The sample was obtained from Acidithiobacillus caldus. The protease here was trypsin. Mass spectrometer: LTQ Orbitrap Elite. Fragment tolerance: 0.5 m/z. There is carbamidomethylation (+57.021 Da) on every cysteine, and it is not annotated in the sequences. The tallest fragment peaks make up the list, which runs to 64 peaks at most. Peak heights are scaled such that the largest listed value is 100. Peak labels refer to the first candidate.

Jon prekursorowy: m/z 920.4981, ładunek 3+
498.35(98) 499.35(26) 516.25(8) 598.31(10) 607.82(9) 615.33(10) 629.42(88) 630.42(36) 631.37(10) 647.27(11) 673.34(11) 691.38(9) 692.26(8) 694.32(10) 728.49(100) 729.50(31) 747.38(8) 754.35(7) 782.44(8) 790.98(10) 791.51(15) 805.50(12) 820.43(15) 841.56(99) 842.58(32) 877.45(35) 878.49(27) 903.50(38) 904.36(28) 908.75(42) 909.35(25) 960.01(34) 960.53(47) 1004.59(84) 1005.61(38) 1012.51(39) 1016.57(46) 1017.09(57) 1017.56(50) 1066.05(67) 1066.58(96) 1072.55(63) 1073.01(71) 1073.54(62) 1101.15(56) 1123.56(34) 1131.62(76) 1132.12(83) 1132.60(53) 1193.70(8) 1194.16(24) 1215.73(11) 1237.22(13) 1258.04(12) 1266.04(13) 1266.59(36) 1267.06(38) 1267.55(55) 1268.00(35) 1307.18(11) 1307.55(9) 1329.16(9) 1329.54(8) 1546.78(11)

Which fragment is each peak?
y4 (498.35); y5 (629.42); y6 (728.49); y7 (841.56); y8 (1004.59); y21++ (1194.16); y23++ (1266.04); b7 (673.34); b8 (820.43); b18++ (960.01); b19++ (1016.57); b20++ (1066.05); y10++ or y16-H2O+++ (607.82); b11 or b21++ (1131.62); y4 iso1 (499.35); y6 iso1 (729.50); y7 iso1 (842.58); y8 iso1 (1005.61)

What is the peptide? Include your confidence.
DNGSSVLFTPLKGDNPLYIVMPIRL
P(correct): 0.99
Also possible: nothing close

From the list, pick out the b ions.
b7, b8, b18, b19 and b20.

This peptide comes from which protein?
Beta sliding clamp (BAE27_15090, A0A1E7YIX2), residues 341 to 365.

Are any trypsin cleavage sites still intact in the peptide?
2 missed: after K12 and R24.